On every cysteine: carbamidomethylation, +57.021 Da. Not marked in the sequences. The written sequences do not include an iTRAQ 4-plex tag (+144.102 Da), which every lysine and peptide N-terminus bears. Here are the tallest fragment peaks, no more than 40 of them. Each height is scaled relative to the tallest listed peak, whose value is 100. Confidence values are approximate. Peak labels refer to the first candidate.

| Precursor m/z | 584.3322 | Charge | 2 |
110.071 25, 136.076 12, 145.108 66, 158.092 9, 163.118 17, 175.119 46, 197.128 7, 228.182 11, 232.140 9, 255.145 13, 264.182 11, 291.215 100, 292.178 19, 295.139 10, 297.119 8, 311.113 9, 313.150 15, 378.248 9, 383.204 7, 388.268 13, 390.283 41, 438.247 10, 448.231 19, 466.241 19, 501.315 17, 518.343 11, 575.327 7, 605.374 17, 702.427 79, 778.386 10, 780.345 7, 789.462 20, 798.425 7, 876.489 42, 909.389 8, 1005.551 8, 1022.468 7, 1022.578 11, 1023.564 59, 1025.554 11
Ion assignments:
tag ion: 145.11
a1: 264.18
y1: 291.22
b1: 292.18
PSQ-H2O internal: 295.14
PSQ internal: 313.15
y2: 390.28
a3: 438.25
b3-H2O: 448.23
b3: 466.24
y3-NH3: 501.32
y3: 518.34
precursor-H2O 2+: 575.33
y4: 605.37
y5: 702.43
b6: 778.39
y6: 789.46
y7: 876.49
Peptide: FSSPSQVK (0.99)
Matched intensity: 62% | Cleavages seen: 7 of 7 | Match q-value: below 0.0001 | Protein match: Spermatogenesis associated 31 subfamily D, member 1B (Spata31d1b, E9QA57) | Protein's organism: Mus musculus

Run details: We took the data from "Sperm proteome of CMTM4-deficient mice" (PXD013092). Sample: Mus musculus. The digest was prepared with trypsin. Instrument used: Q Exactive.